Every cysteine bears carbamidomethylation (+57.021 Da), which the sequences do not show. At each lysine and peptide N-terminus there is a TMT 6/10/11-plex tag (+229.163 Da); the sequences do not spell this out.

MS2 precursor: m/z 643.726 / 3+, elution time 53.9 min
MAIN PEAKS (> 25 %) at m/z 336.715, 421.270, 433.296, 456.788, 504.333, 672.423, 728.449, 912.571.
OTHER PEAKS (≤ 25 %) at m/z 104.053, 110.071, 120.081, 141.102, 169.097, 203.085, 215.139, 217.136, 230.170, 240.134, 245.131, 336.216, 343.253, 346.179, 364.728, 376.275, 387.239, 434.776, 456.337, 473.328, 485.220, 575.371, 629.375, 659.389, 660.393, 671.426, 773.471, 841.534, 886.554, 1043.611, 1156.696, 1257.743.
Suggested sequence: LISGAGLAMLTPAAGK, 50%; alternatively LLSGAGLAMLTPAAGK, 50%
Annotated peaks under the best match: imm M (104.053), int PA-CO (141.102), int PA (169.097), int AM (203.085), int LT (215.139), int ML-CO (217.136), tag ion (230.170), int PAA (240.134), int ML (245.131), y(5)^2+ (336.715), b(1) (343.253), int MLT (346.179), y(1) (376.275), y(6)^2+ (387.239), y(2) (433.296), y(7)-H2O^2+ (434.776), b(2) (456.337), y(3) (504.333), y(4) (575.371), b(5) (671.426), y(5) (672.423), b(6) (728.449), y(6) (773.471), b(7) (841.534), y(7) (886.554), b(8) (912.571), b(9) (1043.611), b(10) (1156.696), b(11) (1257.743)

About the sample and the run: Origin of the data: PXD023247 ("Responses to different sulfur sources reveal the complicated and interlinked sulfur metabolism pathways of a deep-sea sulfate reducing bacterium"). Sample from Oceanidesulfovibrio marinus. Experimental condition: run type: fraction series; strain: CS1; material: cells. The protease here was trypsin. MS/MS on Q Exactive Plus, fragmentation by HCD.